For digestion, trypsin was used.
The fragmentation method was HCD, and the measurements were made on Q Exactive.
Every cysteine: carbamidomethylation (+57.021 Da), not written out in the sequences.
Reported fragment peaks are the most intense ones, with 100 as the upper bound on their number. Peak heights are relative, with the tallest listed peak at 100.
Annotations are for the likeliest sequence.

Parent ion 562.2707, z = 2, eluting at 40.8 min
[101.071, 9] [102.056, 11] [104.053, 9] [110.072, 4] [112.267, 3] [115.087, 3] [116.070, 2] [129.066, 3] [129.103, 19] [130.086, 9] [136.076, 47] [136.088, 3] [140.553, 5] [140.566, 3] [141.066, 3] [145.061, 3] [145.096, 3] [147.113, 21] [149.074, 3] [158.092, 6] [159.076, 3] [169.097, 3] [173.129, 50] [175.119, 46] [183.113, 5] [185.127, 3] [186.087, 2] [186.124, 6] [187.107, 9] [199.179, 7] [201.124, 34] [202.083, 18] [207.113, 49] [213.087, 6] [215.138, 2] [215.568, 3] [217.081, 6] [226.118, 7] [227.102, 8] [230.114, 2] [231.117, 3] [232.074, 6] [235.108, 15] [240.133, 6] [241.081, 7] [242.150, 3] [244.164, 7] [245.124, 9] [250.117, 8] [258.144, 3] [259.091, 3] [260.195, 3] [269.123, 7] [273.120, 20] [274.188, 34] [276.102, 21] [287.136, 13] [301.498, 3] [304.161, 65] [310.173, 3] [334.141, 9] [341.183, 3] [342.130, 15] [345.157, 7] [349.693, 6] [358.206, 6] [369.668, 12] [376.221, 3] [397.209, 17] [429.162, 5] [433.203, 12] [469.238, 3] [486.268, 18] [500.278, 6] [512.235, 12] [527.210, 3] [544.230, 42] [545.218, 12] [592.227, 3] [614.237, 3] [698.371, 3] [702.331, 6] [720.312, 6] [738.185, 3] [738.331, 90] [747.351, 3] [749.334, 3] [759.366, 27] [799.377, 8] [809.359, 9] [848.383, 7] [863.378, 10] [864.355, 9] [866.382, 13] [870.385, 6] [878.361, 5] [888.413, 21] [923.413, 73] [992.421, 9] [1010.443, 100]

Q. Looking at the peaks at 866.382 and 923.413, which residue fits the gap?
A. The peaks are 57.031 apart, matching glycine (G) with residue mass 57.021.

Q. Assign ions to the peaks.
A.
m/z 147.113: y_1
m/z 310.173: y_2
m/z 397.209: y_3
m/z 512.235: y_4
m/z 738.331: y_6
m/z 369.668: y_6++
m/z 809.359: y_7
m/z 866.382: y_8
m/z 923.413: y_9
m/z 1010.443: y_10
m/z 201.124: b_2
m/z 258.144: b_3
m/z 129.103: y_1-H2O
m/z 130.086: y_1-NH3
m/z 720.312: y_6-H2O
m/z 848.383: y_8-H2O
m/z 992.421: y_10-H2O
m/z 183.113: b_2-H2O
m/z 240.133: b_3-H2O
m/z 173.129: a_2
m/z 101.071: GA-CO internal
m/z 129.066: GA internal
m/z 145.061: SG internal
m/z 169.097: AP internal
m/z 186.087: GGA internal
m/z 202.083: SGG internal
m/z 226.118: GAP internal
m/z 227.102: PE internal
m/z 273.120: SGGA internal
m/z 342.130: PED internal
m/z 429.162: PEDS internal
m/z 592.227: PEDSY internal
m/z 102.056: E immonium
m/z 136.076: Y immonium

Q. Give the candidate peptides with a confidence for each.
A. ISGGAPEDSYK, fairly confident

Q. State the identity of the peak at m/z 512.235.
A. That's y_4 at m/z 512.235, in other words the last 4 residues (DSYK), charge 1+.